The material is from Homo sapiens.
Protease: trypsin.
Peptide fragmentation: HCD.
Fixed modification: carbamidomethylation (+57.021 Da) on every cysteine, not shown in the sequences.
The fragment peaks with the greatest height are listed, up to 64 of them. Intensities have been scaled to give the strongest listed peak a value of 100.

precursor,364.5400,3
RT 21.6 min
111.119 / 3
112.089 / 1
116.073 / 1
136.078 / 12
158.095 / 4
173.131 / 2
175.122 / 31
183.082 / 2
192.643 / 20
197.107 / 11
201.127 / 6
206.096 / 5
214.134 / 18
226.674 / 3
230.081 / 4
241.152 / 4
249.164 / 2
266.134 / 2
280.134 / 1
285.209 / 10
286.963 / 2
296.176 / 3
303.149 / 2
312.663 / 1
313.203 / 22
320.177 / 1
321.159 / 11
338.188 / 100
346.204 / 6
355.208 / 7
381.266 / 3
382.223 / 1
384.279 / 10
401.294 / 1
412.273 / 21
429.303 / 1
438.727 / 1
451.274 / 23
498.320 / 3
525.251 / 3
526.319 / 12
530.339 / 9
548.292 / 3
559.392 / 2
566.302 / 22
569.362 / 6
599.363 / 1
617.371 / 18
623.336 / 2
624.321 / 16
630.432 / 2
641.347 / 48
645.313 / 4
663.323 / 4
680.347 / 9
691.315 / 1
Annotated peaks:
175.122 → y1 +R
338.188 → y2 +Y
451.274 → y3 +L
566.302 → y4 +D
680.347 → y5 +N
214.134 → b2 +GR
313.203 → b3 +V
412.273 → b4 +V
526.319 → b5 +N
641.347 → b6 +D
158.095 → y1-NH3
320.177 → y2-H2O
321.159 → y2-NH3
548.292 → y4-H2O
663.323 → y5-NH3
197.107 → b2-NH3
296.176 → b3-NH3
623.336 → b6-H2O
624.321 → b6-NH3
312.663 → b6-NH3 2+
285.209 → a3
384.279 → a4
498.320 → a5
230.081 → internal ND
112.089 → imm(R-NH3)
136.078 → imm(Y)
Sequence: GRVVNDLYR, 99%
Modifications: none
Molecular formula: C47H78N16O14
Explained intensity: 76%
Backbone bonds with an ion: 7 of 8
Protein: Protein LRATD2 (LRATD2, Q96KN1)
Taxon: Homo sapiens
Order not fixed by the main ion series: G1-R2